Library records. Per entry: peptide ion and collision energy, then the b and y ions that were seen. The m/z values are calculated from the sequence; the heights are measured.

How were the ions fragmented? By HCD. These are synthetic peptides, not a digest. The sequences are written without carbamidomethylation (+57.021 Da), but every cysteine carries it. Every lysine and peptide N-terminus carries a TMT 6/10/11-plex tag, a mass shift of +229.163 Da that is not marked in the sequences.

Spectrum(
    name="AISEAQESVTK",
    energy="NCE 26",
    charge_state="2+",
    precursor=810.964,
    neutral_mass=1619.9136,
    moz=[301.207, 376.276, 414.291, 477.323, 630.366, 663.424, 958.504, 1207.637],
    I=[1000, 500, 1000, 500, 500, 1000, 500, 500],
    ann=["b1", "y1", "b2", "y2", "b4", "y4", "b7", "y9"]
)

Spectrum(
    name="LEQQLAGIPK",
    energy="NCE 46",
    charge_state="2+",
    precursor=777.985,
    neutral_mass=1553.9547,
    moz=[343.254, 376.276, 472.297, 473.328, 586.413, 600.355, 643.434, 714.471, 728.414, 827.555, 841.498, 912.535, 969.557],
    I=[390, 260, 550, 1000, 20, 420, 30, 40, 510, 10, 250, 190, 170],
    ann=["b1", "y1", "b2", "y2", "y3", "b3", "y4", "y5", "b4", "y6", "b5", "b6", "b7"]
)

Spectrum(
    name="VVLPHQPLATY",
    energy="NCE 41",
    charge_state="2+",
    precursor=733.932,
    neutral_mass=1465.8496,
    moz=[182.081, 283.129, 329.239, 388.255, 428.307, 452.284, 500.811, 541.391, 557.353, 564.303, 638.444, 775.503, 903.561],
    I=[30, 30, 150, 150, 410, 200, 20, 1000, 10, 20, 100, 140, 20],
    ann=["y1", "y2", "b1", "b5++", "b2", "b6++", "b7++", "b3", "b8++", "y5", "b4", "b5", "b6"]
)

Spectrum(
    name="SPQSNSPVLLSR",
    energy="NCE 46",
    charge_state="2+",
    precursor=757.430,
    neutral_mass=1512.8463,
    moz=[175.119, 262.151, 317.202, 375.235, 414.255, 488.319, 542.314, 587.388, 599.333, 629.346, 684.440, 743.389, 771.472, 830.421, 885.515, 927.473, 972.547, 1026.542, 1100.606, 1139.626, 1197.659],
    I=[1000, 270, 980, 190, 30, 210, 550, 50, 30, 300, 360, 400, 160, 500, 90, 40, 170, 100, 60, 20, 210],
    ann=["y1", "y2", "b1", "y3", "b2", "y4", "b3", "y5", "y11++", "b4", "y6", "b5", "y7", "b6", "y8", "b7", "y9", "b8", "y10", "b9", "y11"]
)

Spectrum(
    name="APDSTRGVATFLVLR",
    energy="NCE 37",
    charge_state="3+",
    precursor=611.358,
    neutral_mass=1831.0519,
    moz=[175.119, 288.203, 301.207, 387.271, 429.238, 457.748, 500.355, 513.287, 542.801, 566.353, 593.325, 600.319, 616.877, 647.424, 660.393, 666.859, 701.367, 717.907, 723.401, 748.472, 766.433, 772.935, 819.509, 829.477, 918.577, 975.599],
    I=[480, 50, 270, 40, 140, 30, 60, 580, 20, 30, 130, 70, 20, 80, 1000, 350, 60, 20, 430, 120, 250, 330, 200, 140, 30, 180],
    ann=["y1", "y2", "b1", "y3", "b6++", "b7++", "y4", "b3", "b9++", "y10++", "b10++", "b4", "y11++", "y5", "y12++", "b11++", "b5", "y13++", "b12++", "y6", "y14++", "b13++", "y7", "b14++", "y8", "y9"]
)

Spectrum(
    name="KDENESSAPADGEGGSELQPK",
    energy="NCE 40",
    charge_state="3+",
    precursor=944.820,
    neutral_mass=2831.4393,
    moz=[351.731, 376.276, 416.252, 473.328, 537.795, 581.311, 587.428, 601.387, 615.830, 624.827, 660.346, 702.455, 708.862, 714.471, 744.391, 801.904, 830.415, 831.498, 843.514, 894.936, 945.541, 987.567, 1044.589, 1074.583, 1161.615, 1230.653, 1248.647, 1319.684, 1345.680],
    I=[150, 190, 50, 1000, 220, 240, 60, 60, 240, 270, 140, 110, 10, 50, 20, 60, 10, 30, 30, 10, 50, 20, 40, 60, 50, 70, 60, 60, 10],
    ann=["b2++", "y1", "b3++", "y2", "b5++", "b6++", "b1", "y3", "y10++", "b7++", "b8++", "b2", "y12++", "y4", "b10++", "b11++", "b12++", "b3", "y5", "b13++", "b4", "y7", "y8", "b5", "b6", "y10", "b7", "b8", "y11"]
)